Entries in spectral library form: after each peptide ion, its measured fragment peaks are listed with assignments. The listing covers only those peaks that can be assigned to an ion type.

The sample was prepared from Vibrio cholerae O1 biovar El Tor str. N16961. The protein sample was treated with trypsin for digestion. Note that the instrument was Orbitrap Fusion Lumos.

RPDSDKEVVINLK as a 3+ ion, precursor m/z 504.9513
mz[102.055]=13 = imm. E
mz[129.103]=100 = y1-18
mz[130.087]=24 = y1-17
mz[147.113]=37 = y1
mz[369.189]=22 = b3
mz[374.240]=25 = y3
mz[405.691]=35 = b7-18^2
mz[414.695]=42 = b7^2
mz[464.229]=25 = b8^2
mz[487.323]=38 = y4
mz[571.247]=68 = b5
mz[586.392]=57 = y5
mz[685.463]=41 = y6
mz[699.342]=38 = b6
mz[814.507]=24 = y7
mz[828.381]=14 = b7
Match confidence: confident